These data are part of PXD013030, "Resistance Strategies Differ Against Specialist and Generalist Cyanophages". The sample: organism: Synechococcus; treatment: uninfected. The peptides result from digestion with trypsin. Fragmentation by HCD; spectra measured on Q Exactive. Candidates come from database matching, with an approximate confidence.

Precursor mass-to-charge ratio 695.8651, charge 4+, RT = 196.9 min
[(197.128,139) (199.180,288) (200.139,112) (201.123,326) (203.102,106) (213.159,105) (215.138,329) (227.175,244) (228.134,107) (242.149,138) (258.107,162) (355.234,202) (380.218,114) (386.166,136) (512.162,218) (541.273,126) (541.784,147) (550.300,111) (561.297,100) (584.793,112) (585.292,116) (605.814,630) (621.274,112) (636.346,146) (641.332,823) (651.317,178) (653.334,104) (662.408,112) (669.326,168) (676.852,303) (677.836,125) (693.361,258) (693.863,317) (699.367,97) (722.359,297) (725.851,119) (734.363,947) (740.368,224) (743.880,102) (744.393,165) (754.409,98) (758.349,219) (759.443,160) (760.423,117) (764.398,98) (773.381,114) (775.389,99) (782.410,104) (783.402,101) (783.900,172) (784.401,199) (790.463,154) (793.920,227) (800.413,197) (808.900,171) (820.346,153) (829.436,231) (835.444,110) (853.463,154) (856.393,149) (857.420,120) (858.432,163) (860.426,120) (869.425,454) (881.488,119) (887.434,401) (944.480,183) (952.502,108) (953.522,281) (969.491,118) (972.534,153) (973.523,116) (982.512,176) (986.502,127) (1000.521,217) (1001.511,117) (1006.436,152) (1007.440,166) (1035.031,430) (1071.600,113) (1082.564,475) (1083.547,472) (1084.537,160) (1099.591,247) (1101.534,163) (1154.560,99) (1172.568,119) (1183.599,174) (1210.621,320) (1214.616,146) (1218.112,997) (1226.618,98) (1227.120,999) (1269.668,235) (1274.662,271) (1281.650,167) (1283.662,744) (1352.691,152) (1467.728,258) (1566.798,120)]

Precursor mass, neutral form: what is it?
A neutral mass of 2779.431 Da follows from (m/z − 1.00728) × 4.

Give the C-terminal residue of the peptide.
Proline (P).

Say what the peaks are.
215.138,y2 +VP
227.175,b2 +LL
355.234,b3 +Q
662.408,b6 +VAH
790.463,b7 +Q
953.522,b8 +Y
1082.564,b9 +E
541.784,b9^2
1210.621,b10 +Q
605.814,b10^2
1281.650,b11 +A
641.332,b11^2
1352.691,b12 +A
676.852,b12^2
1467.728,b13 +D
734.363,b13^2
1566.798,b14 +V
783.900,b14^2
857.420,b15^2 +F
1035.031,b18^2 +AQR
1083.547,b19^2 +P
1183.599,b21^2 +EA
1227.120,b22^2 +S
1283.662,b23^2 +L
197.128,y2-H2O
725.851,b13-NH3^2
775.389,b14-NH3^2
1218.112,b22-H2O^2
1274.662,b23-H2O^2
199.180,a2
200.139,int. QV-CO
201.123,int. SL
213.159,int. LV
228.134,int. QV
242.149,int. LQ
258.107,int. EQ
386.166,int. QAAD
784.401,b14^2+i

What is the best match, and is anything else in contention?
LLQVAHQYEQAADVFAQRPEASLVP
Confidence: very strong

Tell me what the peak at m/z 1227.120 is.
m/z 1227.120 is labelled b22^2, which refers to the first 22 residues (LLQVAHQYEQAADVFAQRPEAS), charge 2+.

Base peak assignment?
Ion: b22^2. m/z: 1227.120. Corresponds to the first 22 residues (LLQVAHQYEQAADVFAQRPEAS), charge 2+.